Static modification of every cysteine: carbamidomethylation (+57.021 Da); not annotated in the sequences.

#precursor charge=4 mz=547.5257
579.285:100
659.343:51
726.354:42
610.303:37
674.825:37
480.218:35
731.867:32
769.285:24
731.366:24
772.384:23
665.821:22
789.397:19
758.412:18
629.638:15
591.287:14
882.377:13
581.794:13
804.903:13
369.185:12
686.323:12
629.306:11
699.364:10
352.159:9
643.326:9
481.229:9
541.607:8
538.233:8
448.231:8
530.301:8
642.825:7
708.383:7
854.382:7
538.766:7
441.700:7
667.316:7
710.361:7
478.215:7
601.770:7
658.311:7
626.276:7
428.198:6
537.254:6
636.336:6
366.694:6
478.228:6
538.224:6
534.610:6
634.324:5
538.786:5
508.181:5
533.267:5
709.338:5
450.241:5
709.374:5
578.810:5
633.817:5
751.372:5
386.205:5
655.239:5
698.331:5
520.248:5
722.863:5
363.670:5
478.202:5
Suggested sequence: HDVQVFIEGPGHVPMHM(ox)IK
Match probability: 55%
Next best: HDVQVFIEGPGHVPM(ox)HMIK 45%
Same sequence; the site is what is uncertain.
Neutral mass: 2186.074 Da
Peaks accounted for, assuming the first: 772.384 = y6 | 533.267 = y9++ | 581.794 = y10++ | 610.303 = y11++ | 674.825 = y12++ | 731.366 = y13++ | 804.903 = y14++ | 352.159 = b3 | 480.218 = b4 | 579.285 = b5 | 726.354 = b6 | 708.383 = y6-CH4SO | 642.825 = y12-CH4SO++ | 665.821 = y12-H2O++ | 699.364 = y13-CH4SO++ | 626.276 = internal PMHM(ox)I | 643.326 = y12-CH4SO++ isotope | 731.867 = y13++ isotope

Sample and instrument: The biological material was derived from Flavobacterium sp. F52. Sample conditions: material: whole cells; medium: minimal A medium with glucose. Protease: trypsin. Measured on Orbitrap Fusion.